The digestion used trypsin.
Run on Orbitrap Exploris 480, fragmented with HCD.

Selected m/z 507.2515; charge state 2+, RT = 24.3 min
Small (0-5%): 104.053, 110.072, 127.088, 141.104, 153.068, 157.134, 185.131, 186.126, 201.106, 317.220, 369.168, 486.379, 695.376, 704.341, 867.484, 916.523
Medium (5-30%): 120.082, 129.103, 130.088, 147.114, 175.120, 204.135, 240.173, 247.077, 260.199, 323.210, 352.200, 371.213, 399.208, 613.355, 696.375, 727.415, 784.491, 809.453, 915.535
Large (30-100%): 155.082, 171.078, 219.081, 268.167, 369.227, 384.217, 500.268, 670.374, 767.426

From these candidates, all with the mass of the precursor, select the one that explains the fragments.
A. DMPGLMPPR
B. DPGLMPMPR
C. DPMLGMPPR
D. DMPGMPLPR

Option A. Count the b and y ions that match: 8 for A, 2 for B, 4 for C and 6 for D.

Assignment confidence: 0.99
Peaks accounted for: 175.12 y1, 369.23 y3, 500.27 y4, 613.36 y5, 670.37 y6, 767.43 y7, 384.22 y7++, 247.08 b2, 352.20 y3-NH3, 219.08 a2, 127.09 PG-CO internal, 155.08 PG internal, 268.17 PGL internal, 399.21 MPGL internal, 104.05 Imm-M